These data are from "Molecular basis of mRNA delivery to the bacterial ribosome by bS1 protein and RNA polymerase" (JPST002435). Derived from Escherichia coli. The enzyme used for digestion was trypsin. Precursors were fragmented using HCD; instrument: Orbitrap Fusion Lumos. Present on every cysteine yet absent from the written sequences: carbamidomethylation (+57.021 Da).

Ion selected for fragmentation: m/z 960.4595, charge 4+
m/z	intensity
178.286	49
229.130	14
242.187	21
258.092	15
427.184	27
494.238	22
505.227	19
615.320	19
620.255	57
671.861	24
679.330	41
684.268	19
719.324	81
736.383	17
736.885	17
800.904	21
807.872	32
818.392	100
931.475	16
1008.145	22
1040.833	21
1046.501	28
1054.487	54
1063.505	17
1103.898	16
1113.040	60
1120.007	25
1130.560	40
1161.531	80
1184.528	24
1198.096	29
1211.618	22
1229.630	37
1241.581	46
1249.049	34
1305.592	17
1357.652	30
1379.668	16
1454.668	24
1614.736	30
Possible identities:
- LTIGTDIDTAEVLEEMGAEHVPCPVDDIVVDEDNK - high, 90%
Molecular formula: C162H260N40O63S2 | Calculated monoisotopic mass: 3837.7812 Da | Share of listed intensity explained: 76% | Bonds covered: 16 of 34 | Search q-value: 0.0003 | Taxon: Escherichia coli | Observed mass: 3837.809 Da
Fragment matches:
178.286	49	unassigned
229.130	14	unassigned
242.187	21	unassigned
258.092	15	int. PC
427.184	27	int. PVDD
494.238	22	unassigned
505.227	19	y4
615.320	19	unassigned
620.255	57	y5
671.861	24	unassigned
679.330	41	y12^2
684.268	19	int. PCPVDD
719.324	81	y6
736.383	17	unassigned
736.885	17	unassigned
800.904	21	unassigned
807.872	32	y14^2
818.392	100	y7
931.475	16	y8
1008.145	22	unassigned
1040.833	21	unassigned
1046.501	28	y9
1054.487	54	y19^2
1063.505	17	b20^2
1103.898	16	unassigned
1113.040	60	b21^2
1120.007	25	y20^2
1130.560	40	b11
1161.531	80	y10
1184.528	24	y21^2
1198.096	29	unassigned
1211.618	22	b12-18
1229.630	37	b12
1241.581	46	b23^2
1249.049	34	y22^2
1305.592	17	y23^2
1357.652	30	y12
1379.668	16	unassigned
1454.668	24	b27^2
1614.736	30	y14